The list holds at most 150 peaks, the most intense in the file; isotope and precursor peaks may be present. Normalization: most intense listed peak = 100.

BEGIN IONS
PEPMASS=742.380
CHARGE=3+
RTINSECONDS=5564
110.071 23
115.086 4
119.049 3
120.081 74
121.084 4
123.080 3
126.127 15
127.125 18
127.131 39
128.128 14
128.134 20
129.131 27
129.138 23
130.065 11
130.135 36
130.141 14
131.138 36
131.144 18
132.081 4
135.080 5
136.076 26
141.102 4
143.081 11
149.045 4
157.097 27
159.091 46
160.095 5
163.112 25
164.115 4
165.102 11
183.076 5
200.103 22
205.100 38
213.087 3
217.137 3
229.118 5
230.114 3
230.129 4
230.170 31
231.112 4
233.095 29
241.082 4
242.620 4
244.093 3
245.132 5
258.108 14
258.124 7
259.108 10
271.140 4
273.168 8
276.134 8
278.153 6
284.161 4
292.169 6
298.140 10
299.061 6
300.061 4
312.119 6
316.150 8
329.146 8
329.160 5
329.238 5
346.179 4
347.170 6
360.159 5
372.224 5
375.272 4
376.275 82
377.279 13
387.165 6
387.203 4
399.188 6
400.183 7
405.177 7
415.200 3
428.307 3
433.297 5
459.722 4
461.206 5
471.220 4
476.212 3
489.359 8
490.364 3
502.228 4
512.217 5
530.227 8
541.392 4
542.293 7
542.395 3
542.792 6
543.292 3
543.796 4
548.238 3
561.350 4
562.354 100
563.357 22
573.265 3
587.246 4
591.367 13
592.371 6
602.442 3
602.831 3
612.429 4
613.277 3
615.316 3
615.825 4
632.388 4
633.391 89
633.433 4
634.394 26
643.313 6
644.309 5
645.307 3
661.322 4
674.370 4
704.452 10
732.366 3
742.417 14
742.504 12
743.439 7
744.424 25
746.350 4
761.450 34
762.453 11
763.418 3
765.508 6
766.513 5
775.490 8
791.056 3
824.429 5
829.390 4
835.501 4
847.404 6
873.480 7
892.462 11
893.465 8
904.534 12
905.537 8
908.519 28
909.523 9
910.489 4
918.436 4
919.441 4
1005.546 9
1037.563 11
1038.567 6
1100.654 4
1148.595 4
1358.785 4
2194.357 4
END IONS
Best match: TMLDSLWAAAQEFQAWK(+229.16) (very strong, 99%)
PTMs: a TMT 6/10/11-plex tag on K17 | Elemental formula: C100[13C]4H154N23[15N]O28S | Intensity explained: 70% | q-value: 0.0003 | Protein's organism: Mus musculus
Fragment assignments:
- 376.275: y1
- 562.354: y2
- 633.391: y3
- 761.450: y4
- 908.519: y5
- 1037.563: y6
- 233.095: b2
- 346.179: b3
- 461.206: b4
- 548.238: b5
- 661.322: b6
- 847.404: b7
- 918.436: b8
- 273.168: y2-NH3 2+
- 743.439: y4-H2O
- 744.424: y4-NH3
- 1148.595: y7-NH3
- 530.227: b5-H2O
- 643.313: b6-H2O
- 829.390: b7-H2O
- 205.100: a2
- 115.086: internal AA-CO
- 143.081: internal AA
- 200.103: internal AQ
- 217.137: internal ML-CO
- 229.118: internal LD
- 230.114: internal QE-CO
- 230.129: internal WA-CO
- 245.132: internal ML
- 258.108: internal QE
- 258.124: internal WA
- 271.140: internal AAQ
- 276.134: internal FQ
- 298.140: internal LDS-H2O
- 316.150: internal LDS
- 329.146: internal AQE
- 329.160: internal WAA
- 347.170: internal FQA
- 360.159: internal MLD
- 387.165: internal QEF-H2O
- 387.203: internal SLW
- 400.183: internal AAQE
- 405.177: internal QEF
- 476.212: internal AQEF
- 502.228: internal DSLW
- 120.081: imm F
- 159.091: imm W
- 230.170: intact tag
- 126.127: tag reporter
- 127.125: tag reporter
- 127.131: tag reporter
- 128.128: tag reporter
- 128.134: tag reporter
- 129.131: tag reporter
- 129.138: tag reporter
- 130.135: tag reporter
- 130.141: tag reporter
- 131.138: tag reporter
- 131.144: tag reporter
- 121.084: imm F 13C
- 160.095: imm W 13C
- 377.279: y1 13C
- 563.357: y2 13C
- 634.394: y3 13C
- 762.453: y4 13C
- 909.523: y5 13C
- 919.441: b8 13C
- 1038.567: y6 13C

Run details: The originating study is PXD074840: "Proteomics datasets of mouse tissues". The material is from Mus musculus. Sample conditions: strain: C57BL/6N; sex: male and female mixed in TMT set. Digest: trypsin. Tandem mass spectra were obtained on Orbitrap Exploris 240 by means of HCD fragmentation.